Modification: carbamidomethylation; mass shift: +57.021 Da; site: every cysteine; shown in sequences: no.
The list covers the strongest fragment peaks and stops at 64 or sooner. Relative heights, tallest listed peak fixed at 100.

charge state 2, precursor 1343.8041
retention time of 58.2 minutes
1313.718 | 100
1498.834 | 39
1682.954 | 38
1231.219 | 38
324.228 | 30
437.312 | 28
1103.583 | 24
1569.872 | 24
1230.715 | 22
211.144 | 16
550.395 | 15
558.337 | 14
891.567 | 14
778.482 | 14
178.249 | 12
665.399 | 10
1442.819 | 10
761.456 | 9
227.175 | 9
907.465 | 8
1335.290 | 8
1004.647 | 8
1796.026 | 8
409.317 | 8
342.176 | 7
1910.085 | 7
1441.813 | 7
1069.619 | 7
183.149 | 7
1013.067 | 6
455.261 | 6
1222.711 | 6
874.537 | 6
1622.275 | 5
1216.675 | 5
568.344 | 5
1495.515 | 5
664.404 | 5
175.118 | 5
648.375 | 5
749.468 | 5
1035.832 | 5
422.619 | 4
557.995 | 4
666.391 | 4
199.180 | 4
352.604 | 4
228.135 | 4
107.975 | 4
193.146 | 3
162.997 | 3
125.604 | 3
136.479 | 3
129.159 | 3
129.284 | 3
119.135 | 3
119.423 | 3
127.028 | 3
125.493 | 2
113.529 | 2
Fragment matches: [(1313.72, "y12"), (1498.83, "y14"), (1682.95, "y16"), (1231.22, "y23++ isotope"), (324.23, "b3"), (437.31, "b4"), (1103.58, "y10"), (1569.87, "y15"), (1230.72, "y23++"), (211.14, "internal IP"), (550.40, "b5"), (558.34, "y5"), (891.57, "b8"), (665.40, "internal PLIINN"), (1442.82, "y13 isotope"), (227.18, "b2"), (907.47, "y8"), (1335.29, "precursor-NH3++"), (1004.65, "b9"), (1796.03, "y17"), (409.32, "a4"), (342.18, "internal INN"), (1910.09, "y18"), (1441.81, "y13"), (183.15, "internal IP-CO"), (455.26, "internal IINN"), (874.54, "b8-NH3"), (1216.68, "y11"), (175.12, "y1"), (199.18, "a2"), (228.14, "internal IN")]
What it could be:
#1 LIPLIINNILAGKPLPVYGEGLNVR, probability 0.99
Modifications: none; Chemical formula: C126H212N32O32; Theoretical neutral mass: 2685.5945 Da; Precursor error: -0.3 ppm; Cleavages seen: 16 of 24; Precursor neutral mass: 2685.594 Da; Order taken from the database: I6-N7, P16-V17, Y18-E20, G21-V24

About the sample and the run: This one is from Prevotella intermedia ATCC 25611 = DSM 20706. Sample details: strain: ATCC 25611. Proteolysis was carried out with trypsin. Run on Orbitrap Fusion Lumos.